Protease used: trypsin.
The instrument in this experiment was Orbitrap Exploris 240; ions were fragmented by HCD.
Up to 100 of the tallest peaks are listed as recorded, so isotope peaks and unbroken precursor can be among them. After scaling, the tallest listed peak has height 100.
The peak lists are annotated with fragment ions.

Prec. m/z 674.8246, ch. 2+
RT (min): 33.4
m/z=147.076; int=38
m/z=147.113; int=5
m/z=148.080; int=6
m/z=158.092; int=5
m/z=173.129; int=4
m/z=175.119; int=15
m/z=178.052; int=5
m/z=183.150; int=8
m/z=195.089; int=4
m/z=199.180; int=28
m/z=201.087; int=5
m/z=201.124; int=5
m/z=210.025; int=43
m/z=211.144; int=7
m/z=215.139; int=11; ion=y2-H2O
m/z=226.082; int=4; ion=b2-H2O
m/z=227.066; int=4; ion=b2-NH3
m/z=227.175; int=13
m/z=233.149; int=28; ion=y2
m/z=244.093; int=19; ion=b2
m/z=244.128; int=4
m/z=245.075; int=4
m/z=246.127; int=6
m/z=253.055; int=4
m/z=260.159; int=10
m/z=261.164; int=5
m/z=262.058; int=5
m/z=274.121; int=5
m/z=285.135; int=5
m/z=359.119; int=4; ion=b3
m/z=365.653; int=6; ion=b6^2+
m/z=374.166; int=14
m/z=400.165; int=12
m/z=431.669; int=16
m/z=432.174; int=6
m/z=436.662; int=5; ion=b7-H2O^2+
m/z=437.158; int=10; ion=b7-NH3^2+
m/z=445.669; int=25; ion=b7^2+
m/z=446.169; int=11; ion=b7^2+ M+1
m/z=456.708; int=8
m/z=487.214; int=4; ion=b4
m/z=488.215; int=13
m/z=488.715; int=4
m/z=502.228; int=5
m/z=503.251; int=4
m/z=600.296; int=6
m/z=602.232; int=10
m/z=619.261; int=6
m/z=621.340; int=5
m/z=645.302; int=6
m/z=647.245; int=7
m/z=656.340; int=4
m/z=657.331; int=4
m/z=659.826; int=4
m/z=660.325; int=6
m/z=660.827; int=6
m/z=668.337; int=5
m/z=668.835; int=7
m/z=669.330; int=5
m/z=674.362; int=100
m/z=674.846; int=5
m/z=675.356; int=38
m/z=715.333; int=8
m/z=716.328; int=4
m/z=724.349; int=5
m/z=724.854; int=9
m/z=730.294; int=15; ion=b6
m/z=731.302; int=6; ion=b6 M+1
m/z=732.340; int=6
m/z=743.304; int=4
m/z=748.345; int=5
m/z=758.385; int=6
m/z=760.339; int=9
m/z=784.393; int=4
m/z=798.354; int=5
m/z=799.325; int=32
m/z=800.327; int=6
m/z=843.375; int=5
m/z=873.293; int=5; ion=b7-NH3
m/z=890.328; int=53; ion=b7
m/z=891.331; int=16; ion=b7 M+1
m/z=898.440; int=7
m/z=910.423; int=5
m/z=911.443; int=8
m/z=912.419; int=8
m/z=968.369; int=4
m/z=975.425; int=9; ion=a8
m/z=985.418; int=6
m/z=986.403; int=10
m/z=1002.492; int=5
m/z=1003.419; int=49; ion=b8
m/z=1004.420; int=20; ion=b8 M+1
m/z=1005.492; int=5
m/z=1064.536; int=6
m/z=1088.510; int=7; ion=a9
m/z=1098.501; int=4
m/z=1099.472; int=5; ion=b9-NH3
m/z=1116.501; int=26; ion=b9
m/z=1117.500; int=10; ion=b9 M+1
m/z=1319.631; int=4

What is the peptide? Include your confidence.
DQDKDQC(cam)ILIT - very high